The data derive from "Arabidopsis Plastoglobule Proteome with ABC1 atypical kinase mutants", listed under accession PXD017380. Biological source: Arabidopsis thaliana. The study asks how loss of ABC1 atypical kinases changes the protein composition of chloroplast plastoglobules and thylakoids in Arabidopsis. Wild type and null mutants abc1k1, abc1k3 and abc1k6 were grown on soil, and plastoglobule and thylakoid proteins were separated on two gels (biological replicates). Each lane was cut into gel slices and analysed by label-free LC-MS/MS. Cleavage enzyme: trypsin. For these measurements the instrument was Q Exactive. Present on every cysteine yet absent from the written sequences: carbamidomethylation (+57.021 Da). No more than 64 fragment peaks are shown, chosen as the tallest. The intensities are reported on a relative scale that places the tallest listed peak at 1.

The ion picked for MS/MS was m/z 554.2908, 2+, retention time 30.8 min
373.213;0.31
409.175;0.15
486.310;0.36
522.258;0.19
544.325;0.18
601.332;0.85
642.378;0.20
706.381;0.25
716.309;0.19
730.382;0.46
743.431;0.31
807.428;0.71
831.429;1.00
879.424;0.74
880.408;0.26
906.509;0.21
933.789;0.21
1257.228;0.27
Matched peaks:
807.428: y7
743.431: y7-CH4SO
706.381: y6
642.378: y6-CH4SO
522.258: y4
409.175: y3
Putative peptide: SNVTALIDM[Oxidation]K 0.99
Molecular formula: C46H82N12O17S
Theoretical neutral mass: 1106.5642 Da
Explained intensity: 27%
Bond coverage: 4 of 9